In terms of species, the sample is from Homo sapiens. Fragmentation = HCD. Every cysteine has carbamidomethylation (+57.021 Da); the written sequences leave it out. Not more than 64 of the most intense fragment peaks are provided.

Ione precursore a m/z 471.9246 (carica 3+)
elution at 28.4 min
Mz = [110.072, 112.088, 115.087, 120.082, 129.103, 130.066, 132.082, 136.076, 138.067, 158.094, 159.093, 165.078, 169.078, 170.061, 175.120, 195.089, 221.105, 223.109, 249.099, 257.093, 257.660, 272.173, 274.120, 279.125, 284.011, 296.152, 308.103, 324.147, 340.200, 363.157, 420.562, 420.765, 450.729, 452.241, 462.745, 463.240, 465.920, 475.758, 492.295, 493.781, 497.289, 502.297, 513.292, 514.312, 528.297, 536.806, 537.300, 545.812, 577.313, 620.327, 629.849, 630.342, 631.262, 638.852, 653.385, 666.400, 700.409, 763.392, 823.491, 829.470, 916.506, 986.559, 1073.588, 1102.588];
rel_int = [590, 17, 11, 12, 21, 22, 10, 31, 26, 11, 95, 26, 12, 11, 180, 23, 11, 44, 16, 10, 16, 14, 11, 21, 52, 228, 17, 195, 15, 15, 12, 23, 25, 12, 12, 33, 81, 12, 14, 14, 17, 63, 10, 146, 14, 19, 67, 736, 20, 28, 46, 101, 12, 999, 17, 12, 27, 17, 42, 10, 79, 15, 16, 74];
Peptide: HWSYGLRPGGKR
Chance of being right: 0.99
Lower-ranked matches: -
Mods: none; Molecular formula: C64H96N22O15; Bond coverage: 7 of 11; Source protein: Progonadoliberin-1 (GNRH1, P01148); Location: 25-36; Organism: Homo sapiens; Observed mass: 1412.752 Da
Annotation:
imm H: 110.07
imm R-NH3: 112.09
imm Y: 136.08
y1-NH3: 158.09
imm W: 159.09
y1: 175.12
y5^2+: 257.66
int. WS: 274.12
a2: 296.15
b2: 324.15
int. PGGK: 340.20
y8^2+: 420.77
b7^2+: 450.73
precursor-H2O^3+: 465.92
y9-NH3^2+: 493.78
y5-NH3: 497.29
y9^2+: 502.30
y5: 514.31
y10-H2O^2+: 536.81
y10-NH3^2+: 537.30
y10^2+: 545.81
b11^2+: 620.33
y11-H2O^2+: 629.85
y11-NH3^2+: 630.34
b5: 631.26
y11^2+: 638.85
y6-NH3: 653.39
y8-NH3: 823.49
y9-NH3: 986.56
y10-NH3: 1073.59